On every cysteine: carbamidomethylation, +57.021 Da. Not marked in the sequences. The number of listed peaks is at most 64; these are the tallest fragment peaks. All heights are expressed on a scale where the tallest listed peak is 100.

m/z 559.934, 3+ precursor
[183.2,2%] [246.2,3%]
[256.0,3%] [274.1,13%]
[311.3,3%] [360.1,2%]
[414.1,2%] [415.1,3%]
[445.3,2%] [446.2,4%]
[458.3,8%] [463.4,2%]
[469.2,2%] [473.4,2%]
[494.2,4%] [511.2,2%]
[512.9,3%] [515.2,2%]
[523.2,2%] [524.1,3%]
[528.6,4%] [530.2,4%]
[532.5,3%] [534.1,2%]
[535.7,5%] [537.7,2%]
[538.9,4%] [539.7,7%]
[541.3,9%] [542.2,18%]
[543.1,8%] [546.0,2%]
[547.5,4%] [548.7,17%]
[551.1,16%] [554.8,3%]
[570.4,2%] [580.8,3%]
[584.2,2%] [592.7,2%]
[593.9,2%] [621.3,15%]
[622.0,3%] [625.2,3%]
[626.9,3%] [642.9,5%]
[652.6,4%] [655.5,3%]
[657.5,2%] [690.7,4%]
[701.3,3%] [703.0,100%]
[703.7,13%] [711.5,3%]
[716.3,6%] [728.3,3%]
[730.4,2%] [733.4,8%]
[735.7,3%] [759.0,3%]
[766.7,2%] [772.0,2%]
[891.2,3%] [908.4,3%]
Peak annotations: y4 at 511.2, y12^2 at 621.3, y13^2 at 703.0, b2 at 274.1, b5 at 551.1, y7-NH3 at 733.4, a2 at 246.2
Leading candidate: SWYGGMM[+15.9949]VAAPNIHK, low; SWYGGM[+15.9949]MVAAPNIHK, very low
From protein: Heterokaryon incompatibility domain-containing protein (KP509_17G057800, A0A8T2SX82) | Location: 477-491 | Observed mass: 1676.780 Da

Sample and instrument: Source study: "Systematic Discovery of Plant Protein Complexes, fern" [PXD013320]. Biological source: Ceratopteris richardii. Sample conditions: run type: fraction series; material: frond extract; extract: native extract, size exclusion chromatography. The proteins had been digested by trypsin. The instrument in this experiment was Orbitrap Fusion. Fragment tolerance: 0.5 m/z.